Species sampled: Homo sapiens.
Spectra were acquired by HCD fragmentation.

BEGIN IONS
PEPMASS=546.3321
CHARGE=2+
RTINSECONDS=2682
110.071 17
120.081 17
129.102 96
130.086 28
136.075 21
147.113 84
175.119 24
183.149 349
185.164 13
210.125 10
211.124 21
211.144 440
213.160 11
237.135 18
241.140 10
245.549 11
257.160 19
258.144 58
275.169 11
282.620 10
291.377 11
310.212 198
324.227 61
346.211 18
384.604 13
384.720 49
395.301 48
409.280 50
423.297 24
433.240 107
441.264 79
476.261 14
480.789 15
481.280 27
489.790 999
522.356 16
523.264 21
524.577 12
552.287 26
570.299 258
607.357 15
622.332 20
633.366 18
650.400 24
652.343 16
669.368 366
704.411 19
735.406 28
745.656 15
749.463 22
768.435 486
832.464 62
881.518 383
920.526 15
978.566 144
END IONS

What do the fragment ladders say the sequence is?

The neutral mass calculated from the precursor m/z 546.3321 and charge 2+ is 1090.650 Da.

The y series is read from the C-terminus and starts from water plus a proton (19.018):
y1 147.113: +128.095 = K
y2 275.169: +128.056 = Q
y3 346.211: +71.042 = A
y4 433.240: +87.029 = S
y5 570.299: +137.059 = H
y6 669.368: +99.069 = V
y7 768.435: +99.067 = V
y8 881.518: +113.083 = L/I
y9 978.566: +97.048 = P
Last y -> MH+ (whole peptide): 113.09 = L/I

The b-ion series, read from the N-terminus, with a start of 1.007 (one proton):
b2 211.144: +210.137 = a gap that could be L/I + P
b3 324.227: +113.083 = L/I
b4 423.297: +99.070 = V

Record: peptide IPLVVHSAQK, matched; mass 1090.650 Da, calculated. The ladders do not distinguish L from I.

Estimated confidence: very strong
Fragment ions: 110.071 = immonium H | 129.102 = y1-H2O | 130.086 = y1-NH3 | 147.113 = y1 | 183.149 = a2 | 185.164 = internal LV-CO | 211.144 = b2 | 213.160 = internal LV | 237.135 = internal VH | 257.160 = y2-H2O | 258.144 = y2-NH3 | 275.169 = y2 | 310.212 = internal PLV | 324.227 = b3 | 346.211 = y3 | 384.720 = y7 2+ | 395.301 = a4 | 409.280 = internal PLVV | 423.297 = b4 | 433.240 = y4 | 441.264 = y8 2+ | 480.789 = y9-H2O 2+ | 481.280 = y9-NH3 2+ | 489.790 = y9 2+ | 552.287 = y5-H2O | 570.299 = y5 | 652.343 = y6-NH3 | 669.368 = y6 | 768.435 = y7 | 881.518 = y8 | 978.566 = y9